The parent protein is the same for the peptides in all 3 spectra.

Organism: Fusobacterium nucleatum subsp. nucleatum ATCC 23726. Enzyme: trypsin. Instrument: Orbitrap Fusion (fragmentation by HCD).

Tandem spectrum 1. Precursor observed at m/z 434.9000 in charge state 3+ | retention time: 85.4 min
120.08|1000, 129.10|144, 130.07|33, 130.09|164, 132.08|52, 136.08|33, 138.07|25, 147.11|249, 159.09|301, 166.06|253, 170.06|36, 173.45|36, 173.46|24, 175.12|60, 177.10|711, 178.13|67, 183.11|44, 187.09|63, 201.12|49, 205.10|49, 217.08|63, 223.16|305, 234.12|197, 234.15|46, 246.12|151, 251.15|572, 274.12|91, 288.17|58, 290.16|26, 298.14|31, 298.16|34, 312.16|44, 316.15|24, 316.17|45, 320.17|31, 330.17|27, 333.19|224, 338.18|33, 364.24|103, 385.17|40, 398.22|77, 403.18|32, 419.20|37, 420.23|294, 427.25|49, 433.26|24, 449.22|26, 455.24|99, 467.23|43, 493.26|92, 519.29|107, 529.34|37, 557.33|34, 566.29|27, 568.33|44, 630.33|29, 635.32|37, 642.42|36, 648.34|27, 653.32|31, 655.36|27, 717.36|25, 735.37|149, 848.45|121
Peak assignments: 147.11 (y1); 333.19 (y2); 420.23 (y3); 519.29 (y4); 648.34 (y5); 735.37 (y6); 848.45 (y7); 493.26 (y8++); 205.10 (b2); 455.24 (b4); 568.33 (b5); 655.36 (b6); 129.10 (y1-H2O); 130.09 (y1-NH3); 316.17 (y2-NH3); 630.33 (y5-H2O); 717.36 (y6-H2O); 187.09 (b2-H2O); 177.10 (a2); 427.25 (a4); 183.11 (internal IS-H2O); 201.12 (internal IS); 217.08 (internal SE); 223.16 (internal IH-CO); 246.12 (internal SW-CO); 251.15 (internal IH); 274.12 (internal SW); 298.14 (internal SEV-H2O); 312.16 (internal ISE-H2O); 316.15 (internal SEV); 320.17 (internal HIS-H2O); 330.17 (internal ISE); 338.18 (internal HIS); 364.24 (internal IHI); 398.22 (internal FIH); 403.18 (internal SEVS); 467.23 (internal HISE); 120.08 (imm(F)); 159.09 (imm(W))
Proposed peptide: GFIHISEVSWK, 99%

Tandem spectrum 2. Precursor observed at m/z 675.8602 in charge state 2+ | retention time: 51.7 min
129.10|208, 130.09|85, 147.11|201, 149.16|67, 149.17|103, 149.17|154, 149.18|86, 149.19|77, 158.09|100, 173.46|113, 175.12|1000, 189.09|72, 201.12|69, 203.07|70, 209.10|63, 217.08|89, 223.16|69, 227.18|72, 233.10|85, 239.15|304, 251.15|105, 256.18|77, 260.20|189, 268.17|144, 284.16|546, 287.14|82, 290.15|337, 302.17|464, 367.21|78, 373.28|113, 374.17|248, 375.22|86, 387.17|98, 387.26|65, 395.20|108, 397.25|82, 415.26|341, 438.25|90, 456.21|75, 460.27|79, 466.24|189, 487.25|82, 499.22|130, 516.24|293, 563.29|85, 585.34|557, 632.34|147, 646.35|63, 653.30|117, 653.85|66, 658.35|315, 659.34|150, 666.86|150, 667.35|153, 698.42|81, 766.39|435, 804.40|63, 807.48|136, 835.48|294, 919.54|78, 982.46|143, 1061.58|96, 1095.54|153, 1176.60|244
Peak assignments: 175.12 (y1); 290.15 (y2); 516.24 (y4); 653.30 (y5); 766.39 (y6); 982.46 (y8); 1095.54 (y9); 256.18 (b2); 585.34 (b5); 698.42 (b6); 835.48 (b7); 1061.58 (b9); 1176.60 (b10); 158.09 (y1-NH3); 499.22 (y4-NH3); 239.15 (b2-NH3); 807.48 (a7); 666.86 (parent-H2O++); 667.35 (parent-NH3++); 189.09 (internal TD-CO); 217.08 (internal TD); 223.16 (internal LH-CO); 251.15 (internal LH)
Proposed peptide: VRITDLHPEDR, 99%

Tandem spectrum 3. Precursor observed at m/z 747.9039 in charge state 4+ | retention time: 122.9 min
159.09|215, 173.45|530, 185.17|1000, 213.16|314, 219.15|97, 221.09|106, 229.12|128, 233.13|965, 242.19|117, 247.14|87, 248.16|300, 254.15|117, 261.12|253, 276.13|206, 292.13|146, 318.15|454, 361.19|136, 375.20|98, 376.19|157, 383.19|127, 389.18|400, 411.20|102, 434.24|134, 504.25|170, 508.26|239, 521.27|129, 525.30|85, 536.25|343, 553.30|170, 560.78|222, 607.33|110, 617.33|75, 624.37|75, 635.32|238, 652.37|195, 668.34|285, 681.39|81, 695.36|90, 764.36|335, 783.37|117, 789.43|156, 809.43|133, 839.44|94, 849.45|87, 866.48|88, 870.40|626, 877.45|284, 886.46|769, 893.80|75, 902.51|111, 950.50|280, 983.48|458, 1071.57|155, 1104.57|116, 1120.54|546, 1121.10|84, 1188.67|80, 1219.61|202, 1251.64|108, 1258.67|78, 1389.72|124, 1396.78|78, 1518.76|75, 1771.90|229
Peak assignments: 248.16 (y2); 434.24 (y3); 521.27 (y4); 668.34 (y5); 783.37 (y6); 870.40 (y7); 983.48 (y8); 1120.54 (y9); 560.78 (y9++); 1219.61 (y10); 1389.72 (y12); 695.36 (y12++); 1518.76 (y13); 1771.90 (y16); 886.46 (y16++); 950.50 (y17++); 1071.57 (y19++); 1121.10 (y20++); 1258.67 (y23++); 839.44 (y23+++); 893.80 (y24+++); 213.16 (b2); 504.25 (y4-NH3); 877.45 (y16-H2O++); 185.17 (a2); 219.15 (internal FV-CO); 221.09 (internal YG); 229.12 (internal VE); 233.13 (internal PY-CO); 242.19 (internal IK); 247.14 (internal FV); 254.15 (internal PGV); 261.12 (internal PY); 276.13 (internal GAF); 292.13 (internal YGA); 318.15 (internal PYG); 375.20 (internal GAFV); 376.19 (internal FVE); 383.19 (internal PGVE); 389.18 (internal PYGA); 536.25 (internal PYGAF); 553.30 (internal PGVEGL); 635.32 (internal PYGAFV); 159.09 (imm(W))
Proposed peptide: VLPYGAFVEIKPGVEGLVHISDFSWTK, 99%

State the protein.
4-hydroxy-3-methylbut-2-enyl diphosphate reductase (ispH, Q8RI52).

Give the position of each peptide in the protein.
GFIHISEVSWK (501-511), VLPYGAFVEIKPGVEGLVHISDFSWTK (572-598), VRITDLHPEDR (615-625).

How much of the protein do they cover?
6% of the sequence (49 out of 827 residues).